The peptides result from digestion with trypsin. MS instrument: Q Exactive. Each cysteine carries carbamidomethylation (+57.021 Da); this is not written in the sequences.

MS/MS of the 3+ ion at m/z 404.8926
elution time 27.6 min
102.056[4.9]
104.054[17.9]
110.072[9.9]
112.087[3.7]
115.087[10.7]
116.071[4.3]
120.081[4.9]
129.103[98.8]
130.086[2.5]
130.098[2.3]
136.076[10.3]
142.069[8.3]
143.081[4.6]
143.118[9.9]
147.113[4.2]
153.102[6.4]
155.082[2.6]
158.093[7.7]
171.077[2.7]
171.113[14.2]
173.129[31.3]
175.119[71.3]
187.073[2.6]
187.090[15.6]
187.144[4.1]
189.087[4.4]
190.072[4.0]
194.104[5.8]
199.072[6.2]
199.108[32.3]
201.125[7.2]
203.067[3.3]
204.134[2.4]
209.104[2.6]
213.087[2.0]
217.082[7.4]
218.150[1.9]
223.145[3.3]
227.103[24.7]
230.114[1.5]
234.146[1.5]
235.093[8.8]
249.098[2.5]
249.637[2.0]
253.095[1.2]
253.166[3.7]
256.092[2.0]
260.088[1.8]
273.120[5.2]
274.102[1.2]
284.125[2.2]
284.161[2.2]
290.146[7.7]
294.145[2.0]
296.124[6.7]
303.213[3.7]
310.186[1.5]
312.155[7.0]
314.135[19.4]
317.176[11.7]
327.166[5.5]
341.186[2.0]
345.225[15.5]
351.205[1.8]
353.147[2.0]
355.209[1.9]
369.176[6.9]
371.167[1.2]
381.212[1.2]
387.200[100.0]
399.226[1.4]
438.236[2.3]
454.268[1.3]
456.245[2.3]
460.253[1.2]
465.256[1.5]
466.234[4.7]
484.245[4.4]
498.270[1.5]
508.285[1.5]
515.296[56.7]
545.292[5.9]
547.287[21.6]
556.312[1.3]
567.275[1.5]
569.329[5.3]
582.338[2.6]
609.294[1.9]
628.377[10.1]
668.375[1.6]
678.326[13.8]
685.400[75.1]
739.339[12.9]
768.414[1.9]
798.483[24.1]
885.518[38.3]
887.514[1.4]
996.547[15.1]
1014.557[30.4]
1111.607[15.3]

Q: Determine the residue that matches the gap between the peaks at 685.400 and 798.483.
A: The distance between the peaks is 113.083, which fits the residue mass of leucine or isoleucine (L/I), 113.084.

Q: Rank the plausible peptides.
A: TPESLGIKPDR
Conf.: 99%

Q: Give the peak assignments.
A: 175.12 (y(1)); 290.15 (y(2)); 387.20 (y(3)); 194.10 (y(3)^2); 515.30 (y(4)); 628.38 (y(5)); 685.40 (y(6)); 798.48 (y(7)); 885.52 (y(8)); 1014.56 (y(9)); 1111.61 (y(10)); 556.31 (y(10)^2); 199.11 (b(2)); 158.09 (y(1)-NH3); 273.12 (y(2)-NH3); 498.27 (y(4)-NH3); 249.64 (y(4)-NH3^2); 668.38 (y(6)-NH3); 996.55 (y(9)-H2O); 567.28 (b(6)-H2O); 171.11 (a(2)); 173.13 (internal-SL-CO); 189.09 (internal-ES-CO); 199.07 (internal-ES-H2O); 201.13 (internal-SL); 213.09 (internal-PD); 217.08 (internal-ES); 227.10 (internal-PE); 296.12 (internal-PES-H2O); 314.14 (internal-PES); 454.27 (internal-IKPD); 484.25 (internal-PESLG); 102.06 (imm E); 112.09 (imm R-NH3)
Looks chimeric with: MMSDGLR/2 at m/z 405.19, with 345.23 (y(3)); 460.25 (y(4)); 547.29 (y(5)); 678.33 (y(6))